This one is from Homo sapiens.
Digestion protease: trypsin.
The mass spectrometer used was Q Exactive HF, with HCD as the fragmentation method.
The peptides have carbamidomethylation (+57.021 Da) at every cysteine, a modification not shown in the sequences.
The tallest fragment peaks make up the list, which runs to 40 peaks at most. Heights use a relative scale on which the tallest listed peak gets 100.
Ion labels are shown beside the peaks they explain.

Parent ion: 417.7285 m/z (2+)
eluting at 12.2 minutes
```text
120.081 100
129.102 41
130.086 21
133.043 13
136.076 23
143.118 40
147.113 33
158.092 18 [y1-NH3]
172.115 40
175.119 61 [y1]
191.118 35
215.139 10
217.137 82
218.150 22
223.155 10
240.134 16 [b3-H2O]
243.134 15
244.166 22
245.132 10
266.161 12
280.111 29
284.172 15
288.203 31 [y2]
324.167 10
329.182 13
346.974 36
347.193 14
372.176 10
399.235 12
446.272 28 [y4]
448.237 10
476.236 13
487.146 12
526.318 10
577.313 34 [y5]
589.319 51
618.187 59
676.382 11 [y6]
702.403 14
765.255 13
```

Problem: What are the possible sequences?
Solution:
#1 GTVMGTLR	0.95
Likely co-fragmented peptide: MIIEEAK (2+, m/z 417.23): y1 147.113, y2 218.150, b2 245.132, y3 347.193, y4 476.236, y5 589.319, y6 702.403